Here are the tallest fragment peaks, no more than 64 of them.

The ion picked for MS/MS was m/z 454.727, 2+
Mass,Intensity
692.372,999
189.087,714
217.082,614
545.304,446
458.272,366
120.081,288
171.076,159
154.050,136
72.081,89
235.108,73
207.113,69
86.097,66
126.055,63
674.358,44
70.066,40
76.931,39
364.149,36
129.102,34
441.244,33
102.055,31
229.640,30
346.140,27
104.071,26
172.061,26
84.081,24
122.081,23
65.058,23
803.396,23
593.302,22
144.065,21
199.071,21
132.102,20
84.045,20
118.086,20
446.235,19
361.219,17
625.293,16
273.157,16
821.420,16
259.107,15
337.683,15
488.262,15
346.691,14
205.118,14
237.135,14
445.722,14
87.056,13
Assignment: SEFSPRSV
Estimated confidence: 0.99
Modifications: none; Elemental formula: C39H61N11O14; Calculated monoisotopic mass: 907.4399 Da; Share of listed intensity explained: 84%; Bonds covered: 7 of 7; Precursor neutral mass: 907.439 Da
Labelled peaks:
immonium P: 70.066
immonium V: 72.081
immonium E-H2O: 84.045
immonium E: 102.055
y1: 118.086
immonium F: 120.081
a2: 189.087
b2-H2O: 199.071
y2: 205.118
int. FS-CO: 207.113
b2: 217.082
y4++: 229.640
int. FS: 235.108
y5++: 273.157
y6-H2O++: 337.683
b3-H2O: 346.140
y6++: 346.691
y3: 361.219
b3: 364.149
y4-NH3: 441.244
precursor-H2O++: 445.722
y4: 458.272
int. FSPR: 488.262
y5: 545.304
y6-H2O: 674.358
y6: 692.372
y7-H2O: 803.396
y7: 821.420

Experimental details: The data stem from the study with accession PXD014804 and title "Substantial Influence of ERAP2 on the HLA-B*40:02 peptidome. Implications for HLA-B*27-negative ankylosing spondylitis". In terms of species, the sample is from Homo sapiens. Recorded for this sample: strain: HMy2.C1R transfected with HLA-B*40:02; material: B lymphoblastoid cells; extract: HLA class I-bound peptides (W6/32 immunoaffinity, acid elution). Measurement was carried out with no protease digestion. Data were collected with HCD fragmentation on Q Exactive.